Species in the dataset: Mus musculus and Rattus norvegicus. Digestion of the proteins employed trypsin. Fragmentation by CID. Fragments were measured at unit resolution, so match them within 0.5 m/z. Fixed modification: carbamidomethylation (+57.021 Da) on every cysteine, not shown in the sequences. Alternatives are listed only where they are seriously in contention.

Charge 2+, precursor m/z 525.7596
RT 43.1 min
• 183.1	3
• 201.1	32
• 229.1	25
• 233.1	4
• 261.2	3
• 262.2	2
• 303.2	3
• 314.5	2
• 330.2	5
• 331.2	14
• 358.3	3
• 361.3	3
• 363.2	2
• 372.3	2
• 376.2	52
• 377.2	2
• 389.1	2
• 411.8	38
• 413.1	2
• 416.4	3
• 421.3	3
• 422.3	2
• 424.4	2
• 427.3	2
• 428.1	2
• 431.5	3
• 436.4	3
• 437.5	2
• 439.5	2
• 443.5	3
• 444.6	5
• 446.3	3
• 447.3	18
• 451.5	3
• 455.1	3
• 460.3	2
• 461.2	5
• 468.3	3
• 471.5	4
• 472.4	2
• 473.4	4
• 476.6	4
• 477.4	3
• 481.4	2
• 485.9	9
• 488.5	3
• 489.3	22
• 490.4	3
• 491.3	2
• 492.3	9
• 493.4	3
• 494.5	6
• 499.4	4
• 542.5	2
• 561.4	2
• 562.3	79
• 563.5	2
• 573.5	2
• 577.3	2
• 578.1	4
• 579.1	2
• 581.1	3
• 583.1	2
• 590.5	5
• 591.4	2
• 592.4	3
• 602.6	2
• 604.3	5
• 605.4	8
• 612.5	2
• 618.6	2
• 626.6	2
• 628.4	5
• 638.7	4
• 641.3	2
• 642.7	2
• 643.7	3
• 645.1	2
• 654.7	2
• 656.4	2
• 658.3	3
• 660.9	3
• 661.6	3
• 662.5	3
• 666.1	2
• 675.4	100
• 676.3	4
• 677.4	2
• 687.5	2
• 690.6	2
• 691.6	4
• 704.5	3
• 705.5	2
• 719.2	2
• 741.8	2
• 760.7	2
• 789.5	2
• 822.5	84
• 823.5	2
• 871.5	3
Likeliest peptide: DLFIDGQS(fo)K (90%)
Elemental formula: C46H71N11O17 | Theoretical neutral mass: 1049.5029 Da | Matched intensity: 65% | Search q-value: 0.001 | Residues whose order the peaks leave open: D1-L2, G6-K9
Annotation:
mz,ion
447.3,y4
562.3,y5 +D
675.4,y6 +I
822.5,y7 +F
411.8,y7^2
229.1,b2 +DL
376.2,b3 +F
489.3,b4 +I
604.3,b5 +D
658.3,y6-17
358.3,b3-18
201.1,a2
377.2,b3+i
490.4,b4+i
563.5,y5+i
676.3,y6+i
823.5,y7+i